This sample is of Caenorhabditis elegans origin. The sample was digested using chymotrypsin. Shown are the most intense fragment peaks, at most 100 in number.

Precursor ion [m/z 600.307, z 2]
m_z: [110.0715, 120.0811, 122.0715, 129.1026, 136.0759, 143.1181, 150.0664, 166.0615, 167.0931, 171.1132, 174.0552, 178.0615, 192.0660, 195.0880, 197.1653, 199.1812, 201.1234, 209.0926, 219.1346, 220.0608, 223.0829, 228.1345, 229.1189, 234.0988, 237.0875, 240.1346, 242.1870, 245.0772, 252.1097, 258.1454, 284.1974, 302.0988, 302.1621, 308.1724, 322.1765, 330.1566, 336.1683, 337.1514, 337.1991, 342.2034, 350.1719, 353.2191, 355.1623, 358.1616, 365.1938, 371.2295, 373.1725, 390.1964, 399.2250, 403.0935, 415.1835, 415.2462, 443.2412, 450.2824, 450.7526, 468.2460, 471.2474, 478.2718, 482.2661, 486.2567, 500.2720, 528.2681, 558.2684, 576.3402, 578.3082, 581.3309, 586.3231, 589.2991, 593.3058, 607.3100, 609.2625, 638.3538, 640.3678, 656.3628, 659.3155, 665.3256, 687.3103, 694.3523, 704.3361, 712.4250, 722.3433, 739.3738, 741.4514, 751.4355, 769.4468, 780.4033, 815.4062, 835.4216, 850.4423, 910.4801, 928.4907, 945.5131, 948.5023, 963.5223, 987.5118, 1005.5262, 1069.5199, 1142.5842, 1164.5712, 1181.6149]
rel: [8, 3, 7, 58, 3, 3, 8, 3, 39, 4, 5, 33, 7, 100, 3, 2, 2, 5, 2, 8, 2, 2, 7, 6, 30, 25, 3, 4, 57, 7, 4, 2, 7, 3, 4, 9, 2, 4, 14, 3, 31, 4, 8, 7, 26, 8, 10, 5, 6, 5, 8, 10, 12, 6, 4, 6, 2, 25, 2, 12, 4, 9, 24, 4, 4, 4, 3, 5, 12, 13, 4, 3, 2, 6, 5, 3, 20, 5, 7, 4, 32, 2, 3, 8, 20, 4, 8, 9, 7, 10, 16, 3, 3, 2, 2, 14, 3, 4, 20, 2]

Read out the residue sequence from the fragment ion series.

The precursor is at m/z 600.307, its charge is 2+, and its neutral mass is 1198.599 Da.

The y series goes from the C-terminus, and its starting value is water plus a proton (19.018):
y 237.0875: +218.0697 = a gap that could be A + M(+15.99), or M + S
y 350.1719: +113.0844 = L/I
y 607.3100: +257.1381 = a gap that could be E + K, or R + T
y 835.4216: +228.1116 = a gap that could be D + L/I, or E + V, or M + P
y 948.5023: +113.0807 = L/I
y 1005.5262: +57.0239 = G
y 1142.5842: +137.0580 = H
Beyond the last y ion, up to the whole peptide (MH+): 57.02 = G

b-ion ladder, read starting at the N-terminus, from a single proton (1.007):
b2 195.0880: +194.0807 = a gap that could be G + H
b3 252.1097: +57.0217 = G
b4 365.1938: +113.0841 = L/I
b6 593.3058: +228.1120 = a gap that could be D + L/I, or E + V, or M + P
b7 722.3433: +129.0375 = E
b8 850.4423: +128.0990 = K
b9 963.5223: +113.0800 = L/I
From the last b ion up to MH+ less water: 218.07 = a gap that could be A + M(+15.99), or M + S

From these steps alone: GHGL<gap 228.1120>EKL<gap 218.0697>. Each L may be isoleucine.

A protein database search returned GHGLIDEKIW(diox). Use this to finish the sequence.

ID weighs 228.111, for the gap of 228.1120.
W(diox) weighs 218.069, for the gap of 218.0697.
Calculated mass 1198.598 Da; observed 1198.599 Da.

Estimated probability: 0.90
Interpreted peaks: immonium H (110.0715), int. GL-CO (143.1181), a2 (167.0931), int. GL (171.1132), b2 (195.0880), int. ID-CO (201.1234), int. ID (229.1189), b3-H2O (234.0988), y1 (237.0875), int. EK-H2O (240.1346), int. KI (242.1870), int. DE (245.0772), b3 (252.1097), int. EK (258.1454), int. GLI (284.1974), int. HGL (308.1724), a4 (337.1991), int. LID (342.2034), y2 (350.1719), int. EKI-H2O (353.2191), int. DEK-H2O (355.1623), int. IDE (358.1616), b4 (365.1938), int. EKI (371.2295), int. DEK (373.1725), int. GLID (399.2250), int. LIDE (471.2474), b9++ (482.2661), int. IDEK (486.2567), y4-H2O (589.2991), b6 (593.3058), y4 (607.3100), a7 (694.3523), b7-H2O (704.3361), b7 (722.3433), y6 (835.4216), b8 (850.4423), b9-H2O (945.5131), y7 (948.5023), b9 (963.5223), y8-H2O (987.5118), y8 (1005.5262), y9 (1142.5842)